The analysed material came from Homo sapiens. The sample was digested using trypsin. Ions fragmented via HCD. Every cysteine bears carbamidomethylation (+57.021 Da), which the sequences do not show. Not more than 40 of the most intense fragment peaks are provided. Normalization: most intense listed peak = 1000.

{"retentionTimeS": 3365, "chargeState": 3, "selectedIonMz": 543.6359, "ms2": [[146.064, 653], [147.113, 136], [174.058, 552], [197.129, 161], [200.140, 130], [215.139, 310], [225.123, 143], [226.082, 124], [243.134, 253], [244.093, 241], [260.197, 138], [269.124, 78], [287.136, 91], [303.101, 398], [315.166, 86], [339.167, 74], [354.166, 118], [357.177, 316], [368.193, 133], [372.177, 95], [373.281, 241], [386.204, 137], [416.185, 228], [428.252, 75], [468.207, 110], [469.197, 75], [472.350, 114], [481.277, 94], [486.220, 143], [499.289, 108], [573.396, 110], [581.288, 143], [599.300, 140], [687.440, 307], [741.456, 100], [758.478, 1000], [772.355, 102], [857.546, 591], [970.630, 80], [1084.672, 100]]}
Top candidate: (+42.01)-MELENIVANTVLLK
Conf.: 0.99
Formula: C72H125N17O23S | Calculated mass: 1627.8855 Da | Matched intensity: 87% | Bond coverage: 13 of 13 | Precursor neutral mass: 1627.886 Da | Order taken from the database: none
Interpreted peaks:
147.113,y1
260.197,y2
373.281,y3
472.350,y4
573.396,y5
687.440,y6
758.478,y7
857.546,y8
970.630,y9
1084.672,y10
174.058,b1
303.101,b2
416.185,b3
772.355,b6
741.456,y7-NH3
146.064,a1
215.139,internal EL-CO
225.123,internal EL-H2O
226.082,internal EN-H2O
243.134,internal EL
244.093,internal EN
269.124,internal ANT-H2O
287.136,internal ANT
315.166,internal NTV
339.167,internal LEN-H2O
354.166,internal ELE-H2O
357.177,internal LEN
372.177,internal ELE
386.204,internal VANT
428.252,internal NTVL
486.220,internal ELEN